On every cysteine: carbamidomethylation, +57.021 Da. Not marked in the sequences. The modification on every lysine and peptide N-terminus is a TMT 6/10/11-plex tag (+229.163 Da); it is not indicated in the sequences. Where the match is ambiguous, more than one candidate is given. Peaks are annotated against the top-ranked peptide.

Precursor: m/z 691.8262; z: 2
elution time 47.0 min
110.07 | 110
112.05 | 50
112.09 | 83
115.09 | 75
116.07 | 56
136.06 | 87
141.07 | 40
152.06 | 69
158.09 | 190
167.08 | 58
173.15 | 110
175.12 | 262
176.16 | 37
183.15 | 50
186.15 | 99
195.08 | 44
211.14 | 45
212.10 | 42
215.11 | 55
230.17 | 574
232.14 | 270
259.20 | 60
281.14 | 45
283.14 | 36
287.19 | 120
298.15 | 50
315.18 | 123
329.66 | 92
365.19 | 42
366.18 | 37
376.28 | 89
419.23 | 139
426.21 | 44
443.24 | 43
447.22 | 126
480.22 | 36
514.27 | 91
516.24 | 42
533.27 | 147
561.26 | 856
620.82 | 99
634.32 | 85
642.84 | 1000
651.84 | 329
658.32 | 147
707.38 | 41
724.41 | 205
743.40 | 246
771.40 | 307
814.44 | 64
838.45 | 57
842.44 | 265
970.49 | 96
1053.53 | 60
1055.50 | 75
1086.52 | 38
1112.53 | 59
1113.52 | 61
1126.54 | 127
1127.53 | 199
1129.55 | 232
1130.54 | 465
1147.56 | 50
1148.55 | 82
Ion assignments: y1 (175.12), y2 (232.14), b1 (287.19), b2 (447.22), b3 (561.26), b4 (658.32), b5 (771.40), b6 (842.44), b7 (970.49), y1-NH3 (158.09), y2-NH3 (215.11), y3-H3PO4 (315.18), y4-H3PO4 (443.24), y5-H3PO4 (514.27), y7-H3PO4 (724.41), y8-H3PO4 (838.45), b8-H3PO4 (1053.53), a1 (259.20), a2 (419.23), a3 (533.27), a5 (743.40), a6 (814.44), p-H3PO4^2 (642.84), int(PL-CO) (183.15), int(PL) (211.14), int(NP) (212.10), immonium R-NH3 (112.09), intact tag (230.17)
Shortlist: {"GCNPLAQT(+79.97)GR": 0.99}
Theoretical neutral mass: 1381.6376 Da | Bond coverage: 9 of 9 | Source protein: Rhophilin-2 (RHPN2, Q8IUC4) | Residues the ladder does not order: none

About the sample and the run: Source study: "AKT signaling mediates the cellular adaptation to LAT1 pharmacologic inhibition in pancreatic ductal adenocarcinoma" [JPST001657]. Species of origin: Homo sapiens. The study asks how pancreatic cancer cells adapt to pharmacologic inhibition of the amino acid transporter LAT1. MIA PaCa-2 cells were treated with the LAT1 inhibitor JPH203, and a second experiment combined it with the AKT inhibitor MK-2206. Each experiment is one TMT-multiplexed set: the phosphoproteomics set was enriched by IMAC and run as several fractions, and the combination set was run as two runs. Digestion of the proteins employed trypsin. Mass spectrometer used: Q Exactive.